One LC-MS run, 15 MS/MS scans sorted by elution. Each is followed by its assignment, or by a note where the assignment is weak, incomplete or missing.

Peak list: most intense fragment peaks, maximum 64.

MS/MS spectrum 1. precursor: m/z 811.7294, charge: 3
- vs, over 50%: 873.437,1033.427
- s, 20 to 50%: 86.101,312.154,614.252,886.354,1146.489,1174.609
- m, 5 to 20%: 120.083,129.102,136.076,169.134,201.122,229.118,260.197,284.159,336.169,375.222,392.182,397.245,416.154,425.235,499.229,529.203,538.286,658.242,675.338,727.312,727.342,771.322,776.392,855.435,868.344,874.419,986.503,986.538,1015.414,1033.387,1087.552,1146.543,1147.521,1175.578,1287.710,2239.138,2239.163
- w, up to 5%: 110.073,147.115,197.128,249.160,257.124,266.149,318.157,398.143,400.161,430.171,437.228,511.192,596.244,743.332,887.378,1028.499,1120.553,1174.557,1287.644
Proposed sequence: (pyro)-QC(cam)KEELDFIISTIPTHYDLK
Assignment confidence: 99%
Lower-ranked matches: none found
Neutral mass: 2432.166 Da
What each peak is: 110.073 immonium H, 120.083 immonium F, 129.102 y1-H2O, 136.076 immonium Y, 147.115 y1, 201.122 internal-IS, 229.118 internal-LD, 260.197 y2, 375.222 y3, 392.182 internal-YDL, 400.161 b3, 416.154 internal-HYD, 437.228 y7++, 499.229 internal-PTHY, 511.192 b4-H2O, 529.203 b4, 538.286 y4, 614.252 internal-PTHYD, 658.242 b5, 675.338 y5, 727.342 internal-PTHYDL, 743.332 a6, 771.322 b6, 776.392 y6, 855.435 y7-H2O, 868.344 b7-H2O, 873.437 y7, 886.354 b7, 986.538 y8, 1015.414 b8-H2O, 1033.427 b8, 1174.609 y10, 1287.710 y11

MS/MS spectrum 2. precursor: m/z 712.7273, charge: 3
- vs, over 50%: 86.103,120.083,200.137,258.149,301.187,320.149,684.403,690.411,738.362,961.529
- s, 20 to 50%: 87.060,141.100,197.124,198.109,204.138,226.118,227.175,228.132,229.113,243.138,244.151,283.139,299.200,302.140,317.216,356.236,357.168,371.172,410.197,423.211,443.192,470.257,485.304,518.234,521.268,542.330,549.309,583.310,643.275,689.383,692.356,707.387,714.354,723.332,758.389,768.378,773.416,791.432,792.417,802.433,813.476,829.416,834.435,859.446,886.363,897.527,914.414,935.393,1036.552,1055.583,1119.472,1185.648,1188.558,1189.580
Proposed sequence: NLIHATGLGWLGITFGPAIGK
Assignment confidence: 90%
Lower-ranked matches: none found
Neutral mass: 2135.160 Da
What each peak is: 120.083 immonium F, 200.137 a2, 228.132 b2, 317.216 y3, 485.304 y5, 542.330 y6, 549.309 b5, 689.383 y7, 707.387 b7, 773.416 y8-NH3

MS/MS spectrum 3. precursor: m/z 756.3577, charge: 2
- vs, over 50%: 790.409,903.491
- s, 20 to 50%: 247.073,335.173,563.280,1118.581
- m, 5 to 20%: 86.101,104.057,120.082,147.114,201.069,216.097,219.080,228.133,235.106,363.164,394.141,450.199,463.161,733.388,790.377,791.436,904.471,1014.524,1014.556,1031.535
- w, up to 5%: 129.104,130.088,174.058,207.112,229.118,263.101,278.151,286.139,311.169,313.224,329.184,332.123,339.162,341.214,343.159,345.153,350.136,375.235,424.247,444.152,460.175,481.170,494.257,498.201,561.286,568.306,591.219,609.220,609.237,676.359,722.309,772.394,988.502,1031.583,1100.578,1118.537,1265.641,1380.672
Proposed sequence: MDFSQLGGLLDGMK
Assignment confidence: 99%
Lower-ranked matches: none found
Protein match: Nucleoid-associated protein HP_0035 (HP_0035, O24876)
Protein's organism: Helicobacter pylori
Neutral mass: 1510.701 Da
What each peak is: 120.082 immonium F, 130.088 y1-NH3, 147.114 y1, 207.112 internal-FS-CO, 216.097 internal-SQ, 219.080 a2, 228.133 internal-LGG, 229.118 internal-LD, 235.106 internal-FS, 247.073 b2, 263.101 internal-DF, 278.151 y2, 286.139 internal-LDG, 335.173 y3, 341.214 internal-LGGL, 345.153 internal-FSQ-H2O, 363.164 internal-FSQ, 394.141 b3, 450.199 y4, 463.161 b4-H2O, 481.170 b4, 563.280 y5, 591.219 b5-H2O, 609.237 b5, 676.359 y6, 722.309 b6, 733.388 y7, 772.394 y8-H2O, 790.409 y8, 903.491 y9, 1014.524 y10-NH3, 1031.535 y10, 1100.578 y11-H2O, 1118.581 y11, 1265.641 y12, 1380.672 y13

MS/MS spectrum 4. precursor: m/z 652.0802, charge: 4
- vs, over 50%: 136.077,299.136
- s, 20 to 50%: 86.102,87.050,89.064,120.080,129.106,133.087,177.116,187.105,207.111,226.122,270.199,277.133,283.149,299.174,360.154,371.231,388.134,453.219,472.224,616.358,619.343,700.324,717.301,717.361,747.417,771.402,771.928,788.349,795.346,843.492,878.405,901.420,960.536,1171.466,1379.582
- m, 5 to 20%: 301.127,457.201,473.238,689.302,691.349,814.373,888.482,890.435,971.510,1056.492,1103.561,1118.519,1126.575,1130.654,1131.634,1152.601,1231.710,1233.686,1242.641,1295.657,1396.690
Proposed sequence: ITSNADDIAYYFTGIVNKPFDIK
Assignment confidence: 90%
Lower-ranked matches: none found
Neutral mass: 2604.292 Da
What each peak is: 120.080 immonium F, 136.077 immonium Y, 360.154 internal-PFD, 473.238 internal-PFDI, 616.358 y11++, 619.343 y5, 717.301 b7, 888.482 y15++, 901.420 b9, 960.536 y8, 1130.654 y10, 1152.601 y20++, 1231.710 y11

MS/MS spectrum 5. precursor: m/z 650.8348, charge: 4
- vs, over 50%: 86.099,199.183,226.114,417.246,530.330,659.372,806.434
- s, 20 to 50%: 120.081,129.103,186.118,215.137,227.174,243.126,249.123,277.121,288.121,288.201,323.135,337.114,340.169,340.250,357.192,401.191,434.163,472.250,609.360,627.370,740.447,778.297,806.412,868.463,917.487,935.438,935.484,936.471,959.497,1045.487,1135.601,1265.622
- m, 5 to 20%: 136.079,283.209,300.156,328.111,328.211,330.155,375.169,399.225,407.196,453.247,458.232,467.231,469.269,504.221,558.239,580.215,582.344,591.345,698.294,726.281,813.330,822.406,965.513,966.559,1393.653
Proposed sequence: LLLTGELPQNQEESLEFELELR
Assignment confidence: 90%
Lower-ranked matches: none found
Protein match: Citrate synthase (F7218_03340, A0A7K1NZP7)
Protein's organism: Helicobacter pylori
Neutral mass: 2599.310 Da
What each peak is: 120.081 immonium F, 199.183 a2, 227.174 b2, 288.121 internal-TGE, 288.201 y2, 300.156 internal-GEL, 417.246 y3, 453.247 internal-LPQN, 530.330 y4, 609.360 b6-H2O, 627.370 b6, 659.372 y5, 740.447 b7, 806.434 y6, 935.484 y7, 1135.601 y9

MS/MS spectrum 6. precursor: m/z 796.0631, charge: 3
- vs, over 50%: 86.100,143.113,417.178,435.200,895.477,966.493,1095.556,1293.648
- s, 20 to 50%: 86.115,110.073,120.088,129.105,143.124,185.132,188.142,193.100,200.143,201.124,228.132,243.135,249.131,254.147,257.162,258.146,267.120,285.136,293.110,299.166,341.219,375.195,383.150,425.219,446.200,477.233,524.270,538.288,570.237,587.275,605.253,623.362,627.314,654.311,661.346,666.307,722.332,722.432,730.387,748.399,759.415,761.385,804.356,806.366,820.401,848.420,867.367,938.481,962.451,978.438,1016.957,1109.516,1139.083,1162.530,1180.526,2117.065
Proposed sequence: AIYESVSDLEALEAFSLLC(cam)QK
Assignment confidence: 90%
Lower-ranked matches: none found
Protein match: Tryptophan synthase beta chain (trpB, A0AAE7ATV5)
Protein's organism: Helicobacter pylori
Neutral mass: 2385.167 Da
What each peak is: 185.132 b2, 257.162 y2-H2O, 258.146 y2-NH3, 435.200 y3, 477.233 b4, 730.387 y6-H2O, 748.399 y6, 895.477 y7, 966.493 y8, 1095.556 y9

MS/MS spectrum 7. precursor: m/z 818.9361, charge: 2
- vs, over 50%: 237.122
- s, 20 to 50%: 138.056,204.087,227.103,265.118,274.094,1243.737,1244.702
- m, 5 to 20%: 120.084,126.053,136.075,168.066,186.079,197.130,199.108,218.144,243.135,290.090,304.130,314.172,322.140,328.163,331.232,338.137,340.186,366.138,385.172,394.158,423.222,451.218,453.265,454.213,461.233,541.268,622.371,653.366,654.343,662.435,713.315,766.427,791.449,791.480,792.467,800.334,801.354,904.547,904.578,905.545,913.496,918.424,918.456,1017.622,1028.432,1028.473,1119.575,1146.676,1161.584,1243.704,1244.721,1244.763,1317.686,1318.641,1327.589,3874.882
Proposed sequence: TYEPEILEALFIAK
Assignment confidence: 99%
Lower-ranked matches: none found
Protein match: Pyridoxine 5'-phosphate synthase (pdxJ, O26102)
Protein's organism: Helicobacter pylori
Neutral mass: 1635.858 Da
What each peak is: 120.084 immonium F, 136.075 immonium Y, 237.122 a2, 265.118 b2, 314.172 internal-LEA, 331.232 y3, 340.186 internal-PEI, 394.158 b3, 622.371 y11++, 662.435 y6, 791.480 y7, 904.547 y8, 1017.622 y9, 1146.676 y10, 1243.737 y11
Likely interfering peptide: SSFFPFTEPSAEVDISC(cam)VFC(cam)K (3+), giving 322.140 b3, 454.213 y3, 713.315 y5, 1327.589 b12

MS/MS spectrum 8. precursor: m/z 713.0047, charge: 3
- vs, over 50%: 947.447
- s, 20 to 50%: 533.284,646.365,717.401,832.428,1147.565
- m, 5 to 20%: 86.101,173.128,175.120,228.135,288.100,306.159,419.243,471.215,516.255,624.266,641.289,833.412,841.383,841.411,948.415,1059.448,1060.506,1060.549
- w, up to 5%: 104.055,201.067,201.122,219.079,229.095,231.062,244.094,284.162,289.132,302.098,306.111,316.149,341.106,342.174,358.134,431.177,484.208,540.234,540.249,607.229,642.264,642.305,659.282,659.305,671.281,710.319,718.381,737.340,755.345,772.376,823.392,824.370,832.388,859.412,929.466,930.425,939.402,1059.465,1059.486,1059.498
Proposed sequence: INNESTLSMSIDDAINLMR
Assignment confidence: 99%
Lower-ranked matches: none found
Neutral mass: 2135.992 Da
What each peak is: 104.055 immonium M, 173.128 internal-LS-CO, 175.120 y1, 201.067 internal-SM-H2O, 201.122 internal-LS, 219.079 internal-SM, 228.135 b2, 231.062 internal-DD, 244.094 internal-NE, 288.100 internal-SMS-H2O, 289.132 y2-NH3, 302.098 internal-DDA, 306.111 internal-SMS, 306.159 y2, 316.149 internal-SID, 342.174 b3, 358.134 internal-NNE, 419.243 y3, 431.177 internal-SIDD, 471.215 b4, 516.255 y4-NH3, 533.284 y4, 540.249 b5-H2O, 641.289 b6-H2O, 642.264 b6-NH3, 646.365 y5, 659.305 b6, 717.401 y6, 755.345 b7-NH3, 772.376 b7, 832.428 y7, 841.411 b8-H2O, 859.412 b8, 929.466 y8-H2O, 930.425 y8-NH3, 947.447 y8, 1059.486 b10-H2O, 1060.549 y9, 1147.565 y10

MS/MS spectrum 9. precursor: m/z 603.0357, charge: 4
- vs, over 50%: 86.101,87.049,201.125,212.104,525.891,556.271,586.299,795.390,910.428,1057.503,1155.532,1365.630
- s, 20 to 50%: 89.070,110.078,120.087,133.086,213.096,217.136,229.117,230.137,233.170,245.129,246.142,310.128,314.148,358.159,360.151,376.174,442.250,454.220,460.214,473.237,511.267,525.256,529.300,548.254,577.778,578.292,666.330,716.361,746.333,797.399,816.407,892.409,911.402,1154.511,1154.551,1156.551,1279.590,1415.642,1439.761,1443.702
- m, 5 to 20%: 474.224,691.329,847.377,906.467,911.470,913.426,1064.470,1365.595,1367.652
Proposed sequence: DIEPFLDTIPNPFDEDFTKR
Assignment confidence: 90%
Lower-ranked matches: none found
Neutral mass: 2408.114 Da
What each peak is: 201.125 a2, 229.117 b2, 358.159 b3, 473.237 internal-PFLD, 577.778 y9++, 795.390 y6, 892.409 y7-H2O, 910.428 y7, 913.426 b8-H2O, 1057.503 y8, 1154.551 y9, 1365.630 y11

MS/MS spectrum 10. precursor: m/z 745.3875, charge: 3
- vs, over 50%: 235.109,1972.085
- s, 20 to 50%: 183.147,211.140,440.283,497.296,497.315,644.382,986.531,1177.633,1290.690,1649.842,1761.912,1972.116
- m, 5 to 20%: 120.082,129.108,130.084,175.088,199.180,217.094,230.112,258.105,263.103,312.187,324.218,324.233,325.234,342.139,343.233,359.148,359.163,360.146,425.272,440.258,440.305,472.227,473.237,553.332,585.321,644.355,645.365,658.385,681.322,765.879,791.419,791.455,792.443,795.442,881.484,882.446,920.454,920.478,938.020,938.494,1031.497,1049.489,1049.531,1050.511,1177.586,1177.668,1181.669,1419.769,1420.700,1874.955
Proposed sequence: AAILSEETEIQEKDLFLER
Assignment confidence: 60%
Lower-ranked matches: none found
Neutral mass: 2233.141 Da
What each peak is: 120.082 immonium F, 585.321 b6, 1177.633 y9, 1290.690 y10, 1419.769 y11, 1649.842 y13

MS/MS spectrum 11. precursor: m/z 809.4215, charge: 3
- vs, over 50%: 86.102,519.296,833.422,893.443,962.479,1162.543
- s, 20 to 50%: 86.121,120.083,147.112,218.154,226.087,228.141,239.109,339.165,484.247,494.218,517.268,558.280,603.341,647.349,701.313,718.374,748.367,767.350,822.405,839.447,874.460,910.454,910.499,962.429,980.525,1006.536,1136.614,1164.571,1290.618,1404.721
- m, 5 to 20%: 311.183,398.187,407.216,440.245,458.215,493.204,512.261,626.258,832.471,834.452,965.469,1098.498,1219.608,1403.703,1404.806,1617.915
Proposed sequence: QNIQLNQALIESLENAQGLMAK
Assignment confidence: 90%
Lower-ranked matches: none found
Protein match: Chaperone protein ClpB (B0X69_01630, A0A4Y4X7L1)
Protein's organism: Helicobacter pylori
Neutral mass: 2425.243 Da
What each peak is: 147.112 y1, 218.154 y2, 226.087 b2-NH3, 339.165 b3-NH3, 484.247 b4, 519.296 y5, 647.349 y6, 718.374 y7, 822.405 b7-NH3, 839.447 b7, 893.443 b8-NH3, 910.454 b8, 1006.536 b9-NH3, 1136.614 b10, 1290.618 y12, 1403.703 y13

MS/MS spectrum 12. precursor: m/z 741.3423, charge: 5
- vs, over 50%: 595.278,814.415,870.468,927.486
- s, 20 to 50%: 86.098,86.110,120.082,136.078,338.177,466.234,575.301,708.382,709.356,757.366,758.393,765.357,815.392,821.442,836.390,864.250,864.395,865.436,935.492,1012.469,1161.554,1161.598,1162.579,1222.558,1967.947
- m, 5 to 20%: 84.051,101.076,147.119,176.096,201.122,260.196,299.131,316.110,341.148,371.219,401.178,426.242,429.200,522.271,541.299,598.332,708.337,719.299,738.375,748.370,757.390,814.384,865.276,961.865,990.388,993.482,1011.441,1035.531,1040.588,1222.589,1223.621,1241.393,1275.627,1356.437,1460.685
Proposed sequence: IGVHDNEVFQTLYYEAMMTGQNPENLIEQYR
Assignment confidence: 90%
Lower-ranked matches: none found
Protein match: Trigger factor (tig, P56420)
Protein's organism: Helicobacter pylori
Neutral mass: 3701.675 Da
What each peak is: 86.098 immonium L/I, 120.082 immonium F, 136.078 immonium Y, 338.177 y2, 401.178 internal-TGQN, 466.234 y3, 522.271 b5, 595.278 y4, 765.357 b7, 821.442 y6, 935.492 y7, 993.482 b9-H2O, 1012.469 y17++, 1161.598 y9, 1222.589 b11-H2O, 1275.627 y10, 1460.685 y12

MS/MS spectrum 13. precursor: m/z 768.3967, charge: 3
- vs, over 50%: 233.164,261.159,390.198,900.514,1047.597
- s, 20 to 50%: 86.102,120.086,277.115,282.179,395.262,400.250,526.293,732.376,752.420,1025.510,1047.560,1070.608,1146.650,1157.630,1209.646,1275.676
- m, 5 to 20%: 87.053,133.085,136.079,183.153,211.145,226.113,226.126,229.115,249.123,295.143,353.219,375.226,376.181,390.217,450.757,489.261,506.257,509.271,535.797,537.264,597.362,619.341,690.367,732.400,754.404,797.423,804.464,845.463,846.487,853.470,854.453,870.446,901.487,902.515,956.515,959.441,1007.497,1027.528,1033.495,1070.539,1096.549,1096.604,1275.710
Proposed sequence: FLIEGFYYLSPQIFNAPGVK
Assignment confidence: 90%
Lower-ranked matches: none found
Neutral mass: 2302.168 Da
What each peak is: 136.079 immonium Y, 233.164 a2, 261.159 b2, 400.250 y4, 535.797 y10++, 732.400 y7, 870.446 b7, 956.515 y9-NH3, 1033.495 b8, 1070.608 y10, 1157.630 y11

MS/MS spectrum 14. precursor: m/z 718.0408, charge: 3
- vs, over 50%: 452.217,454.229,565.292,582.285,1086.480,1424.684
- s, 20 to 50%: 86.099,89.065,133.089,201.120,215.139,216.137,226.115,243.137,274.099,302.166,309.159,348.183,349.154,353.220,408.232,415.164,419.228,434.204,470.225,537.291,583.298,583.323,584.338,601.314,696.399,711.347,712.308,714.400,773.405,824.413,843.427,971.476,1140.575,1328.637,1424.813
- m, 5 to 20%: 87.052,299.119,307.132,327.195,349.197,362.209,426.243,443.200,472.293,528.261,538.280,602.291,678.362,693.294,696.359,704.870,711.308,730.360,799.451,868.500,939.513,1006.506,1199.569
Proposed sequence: EGSLTLVPGVLDFLEYANSK
Assignment confidence: 90%
Lower-ranked matches: none found
Protein match: Lipoprotein E (hel, A0AAD1DDZ7)
Protein's organism: Helicobacter pylori
Neutral mass: 2151.101 Da
What each peak is: 86.099 immonium L/I, 216.137 y2-H2O, 274.099 b3, 302.166 internal-SLT, 348.183 y3, 419.228 y4, 470.225 b5-H2O, 582.285 y5, 583.298 b6-H2O, 601.314 b6, 824.413 y7, 971.476 y8, 1199.569 y10

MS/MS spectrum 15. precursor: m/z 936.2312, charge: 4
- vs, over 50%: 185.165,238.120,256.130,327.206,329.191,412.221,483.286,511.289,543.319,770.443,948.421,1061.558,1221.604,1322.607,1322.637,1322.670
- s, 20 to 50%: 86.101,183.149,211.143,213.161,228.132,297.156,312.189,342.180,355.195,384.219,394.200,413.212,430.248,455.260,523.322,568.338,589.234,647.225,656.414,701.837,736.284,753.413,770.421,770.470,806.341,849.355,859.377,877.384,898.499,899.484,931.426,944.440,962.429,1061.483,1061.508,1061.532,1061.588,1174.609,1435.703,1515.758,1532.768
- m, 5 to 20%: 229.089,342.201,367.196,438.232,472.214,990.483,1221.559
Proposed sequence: LVESFDDAAILNNLLAPSAVGVPITC(cam)YQNIITGPR
Assignment confidence: 99%
Lower-ranked matches: none found
Neutral mass: 3740.896 Da
What each peak is: 183.149 internal-PI-CO, 185.165 a2, 211.143 internal-PI, 213.161 b2, 228.132 internal-LN, 229.089 internal-NN, 256.130 internal-APS, 312.189 internal-PIT, 329.191 y3, 342.201 b3, 355.195 internal-PSAV, 412.221 y4-H2O, 413.212 y4-NH3, 430.248 y4, 455.260 internal-ILNN, 543.319 y5, 656.414 y6, 753.413 y7-NH3, 770.443 y7, 806.341 b7, 859.377 b8-H2O, 877.384 b8, 898.499 y8, 948.421 b9, 1061.508 b10, 1061.588 y9, 1174.609 b11, 1221.604 y10, 1322.637 y11, 1435.703 y12, 1515.758 b14, 1532.768 y13

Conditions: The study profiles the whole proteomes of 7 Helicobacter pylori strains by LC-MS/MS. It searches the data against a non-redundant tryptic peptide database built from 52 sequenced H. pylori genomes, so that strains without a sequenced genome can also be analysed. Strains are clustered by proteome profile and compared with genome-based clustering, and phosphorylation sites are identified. Recorded for this sample: organism: Helicobacter pylori. The enzyme used for digestion was trypsin.